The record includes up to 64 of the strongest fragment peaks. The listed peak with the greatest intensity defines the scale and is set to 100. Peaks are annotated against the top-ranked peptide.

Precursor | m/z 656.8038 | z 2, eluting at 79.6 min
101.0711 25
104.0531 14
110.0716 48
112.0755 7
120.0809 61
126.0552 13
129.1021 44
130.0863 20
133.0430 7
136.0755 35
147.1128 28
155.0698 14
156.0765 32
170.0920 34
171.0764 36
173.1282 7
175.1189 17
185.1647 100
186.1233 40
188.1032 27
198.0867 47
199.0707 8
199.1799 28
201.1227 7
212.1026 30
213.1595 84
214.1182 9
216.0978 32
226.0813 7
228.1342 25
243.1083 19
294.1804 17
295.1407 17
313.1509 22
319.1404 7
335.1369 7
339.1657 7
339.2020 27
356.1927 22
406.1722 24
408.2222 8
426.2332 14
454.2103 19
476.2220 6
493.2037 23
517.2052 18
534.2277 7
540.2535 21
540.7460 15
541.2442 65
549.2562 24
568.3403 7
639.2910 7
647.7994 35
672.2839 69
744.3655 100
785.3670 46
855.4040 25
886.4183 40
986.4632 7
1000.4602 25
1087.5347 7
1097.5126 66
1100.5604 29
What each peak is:
101.07 → a1
104.05 → imm(M)
120.08 → imm(F)
129.10 → y1-H2O
130.09 → y1-NH3
133.04 → imm(C(cam))
147.11 → y1
188.10 → a2
198.09 → b2-H2O
199.07 → b2-NH3
212.10 → internal PN
216.10 → b2
294.18 → y2
295.14 → b3-H2O
313.15 → b3
426.23 → internal PNTL
454.21 → y3
540.25 → y9-H2O^2+
540.75 → y9-NH3^2+
541.24 → y4
549.26 → y9^2+
647.80 → precursor-H2O^2+
672.28 → y5
785.37 → y6
886.42 → y7
1000.46 → y8
1097.51 → y9
Best match: QSPNTLMSC[Carbamidomethyl]FK
Confidence: confident, 99%
Modified residues: carbamidomethylation on C9
Chemical formula: C55H89N15O18S2
Monoisotopic mass: 1311.5951 Da
Explained intensity: 48%
Cleavages seen: 9 of 10
From protein: O(6)-methylguanine-induced apoptosis 2 (STPG1, Q5TH74)
Residues: 202-212
Species: Homo sapiens
Observed mass: 1311.593 Da
Probable second peptide in the scan: LVLNQPLQSYH, charge 2, m/z 656.36; its peaks: y1 156.08, b2 213.16, y2 319.14, y3 406.17, y4 534.23, y6 744.37, y8 986.46

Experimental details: Sample from Homo sapiens. Sample conditions: material: ejaculated spermatozoa. Digestion protease: trypsin. Frag. method: HCD.